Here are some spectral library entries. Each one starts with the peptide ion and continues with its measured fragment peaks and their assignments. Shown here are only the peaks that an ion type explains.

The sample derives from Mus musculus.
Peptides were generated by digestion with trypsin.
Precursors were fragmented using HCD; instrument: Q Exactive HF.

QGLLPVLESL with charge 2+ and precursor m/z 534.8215
132.102	87 "y1"
168.077	19 "b2-H2O"
169.134	70 "internal PV-CO"
186.088	22 "b2"
197.129	65 "internal PV"
201.124	23 "y2-H2O"
215.139	18 "internal LE-CO"
219.134	92 "y2"
243.134	32 "internal LE"
271.177	10 "a3"
281.161	27 "b3-H2O"
282.145	24 "b3-NH3"
299.172	100 "b3"
310.213	39 "internal LPV"
330.166	15 "y3-H2O"
384.261	9 "a4"
394.245	29 "b4-H2O"
395.229	17 "b4-NH3"
412.256	32 "b4"
439.256	20 "internal PVLE"
509.309	9 "b5"
580.383	14 "a6"
590.367	22 "b6-H2O"
608.378	37 "b6"
703.450	7 "b7-H2O"
721.462	9 "b7"
Match probability: 99%

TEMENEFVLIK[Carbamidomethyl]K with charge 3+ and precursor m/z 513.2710
120.081	100 "immonium F"
129.103	61 "y1-H2O"
130.087	20 "y1-NH3"
147.113	20 "y1"
203.103	47 "a2"
213.087	15 "b2-H2O"
231.098	29 "b2"
332.230	62 "y2"
445.314	29 "y3"
558.399	25 "y4"
657.467	21 "y5"
Match probability: 90%